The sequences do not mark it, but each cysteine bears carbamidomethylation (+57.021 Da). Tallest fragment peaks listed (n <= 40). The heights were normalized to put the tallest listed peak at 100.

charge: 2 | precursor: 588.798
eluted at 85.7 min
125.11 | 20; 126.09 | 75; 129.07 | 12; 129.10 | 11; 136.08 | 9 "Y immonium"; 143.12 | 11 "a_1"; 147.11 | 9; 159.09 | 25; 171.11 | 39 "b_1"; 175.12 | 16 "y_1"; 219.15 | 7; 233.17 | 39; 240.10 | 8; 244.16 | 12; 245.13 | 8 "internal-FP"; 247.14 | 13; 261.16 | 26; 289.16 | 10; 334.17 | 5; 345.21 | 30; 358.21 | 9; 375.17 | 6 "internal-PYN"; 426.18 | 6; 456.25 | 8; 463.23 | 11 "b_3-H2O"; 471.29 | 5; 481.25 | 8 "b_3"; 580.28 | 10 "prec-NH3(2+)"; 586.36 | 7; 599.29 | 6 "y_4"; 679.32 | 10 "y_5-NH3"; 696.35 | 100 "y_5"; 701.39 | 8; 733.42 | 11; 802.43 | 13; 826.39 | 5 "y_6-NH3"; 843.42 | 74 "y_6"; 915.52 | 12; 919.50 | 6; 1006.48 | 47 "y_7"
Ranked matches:
- (ac)-KYFPYNFR (0.90)
Mods: acetylation on the N-terminus; Elemental formula: C59H77N13O13; Calculated mass: 1175.5764 Da; Matched intensity: 48%; Backbone bonds with an ion: 5 of 7; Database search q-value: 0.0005; Measured neutral mass: 1175.581 Da; Order not fixed by the main ion series: Y5-F7

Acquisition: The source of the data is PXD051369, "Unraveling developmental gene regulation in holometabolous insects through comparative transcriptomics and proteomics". Derived from Bombyx mori. Experimental condition: material: whole animal; time: egg, freshly laid (white); stage: egg. The proteins had been digested by trypsin. The peptide ions were fragmented by HCD; the mass spectrometer was Orbitrap Exploris 480.